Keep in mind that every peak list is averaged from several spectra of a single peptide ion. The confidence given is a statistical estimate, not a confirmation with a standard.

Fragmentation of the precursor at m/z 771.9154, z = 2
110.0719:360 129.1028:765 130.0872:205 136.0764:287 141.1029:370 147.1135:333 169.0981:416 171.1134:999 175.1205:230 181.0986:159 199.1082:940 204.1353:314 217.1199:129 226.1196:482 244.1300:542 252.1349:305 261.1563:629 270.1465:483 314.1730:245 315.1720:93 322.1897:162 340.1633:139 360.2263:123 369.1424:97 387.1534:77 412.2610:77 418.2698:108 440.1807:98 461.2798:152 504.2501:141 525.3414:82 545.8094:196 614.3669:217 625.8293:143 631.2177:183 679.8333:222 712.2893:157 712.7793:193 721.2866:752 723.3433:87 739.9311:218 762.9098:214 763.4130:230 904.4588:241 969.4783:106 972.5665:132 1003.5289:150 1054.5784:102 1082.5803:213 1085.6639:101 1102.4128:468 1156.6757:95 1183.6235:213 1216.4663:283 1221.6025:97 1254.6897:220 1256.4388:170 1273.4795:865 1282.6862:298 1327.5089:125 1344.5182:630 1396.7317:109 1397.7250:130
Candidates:
  EADAALGRANITVNK | 0.99
Formula: C64H111N21O23
Bonds covered: 9 of 14
Protein match: Serine hydroxymethyltransferase (glyA, P0A825)
Residues: 332-346
Residues whose order the peaks leave open: E1-D3, G7-N10
Fragment annotation: 129.1028: y(1)-H2O, 130.0872: y(1)-NH3, 147.1135: y(1), 244.1300: y(2)-NH3, 261.1563: y(2), 315.1720: internal TVN, 360.2263: y(3), 369.1424: b(4)-H2O, 387.1534: b(4), 440.1807: b(5)-H2O, 461.2798: y(4), 614.3669: y(12)²⁺, 762.9098: prec-H2O²⁺, 763.4130: prec-NH3²⁺, 969.4783: b(10), 972.5665: y(9), 1054.5784: a(11), 1082.5803: b(11), 1085.6639: y(10), 1156.6757: y(11), 1183.6235: b(12), 1254.6897: a(13), 1282.6862: b(13), 1396.7317: b(14), 1397.7250: b(14) isotope

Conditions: The sample comes from Escherichia coli. Fragmentation type: HCD.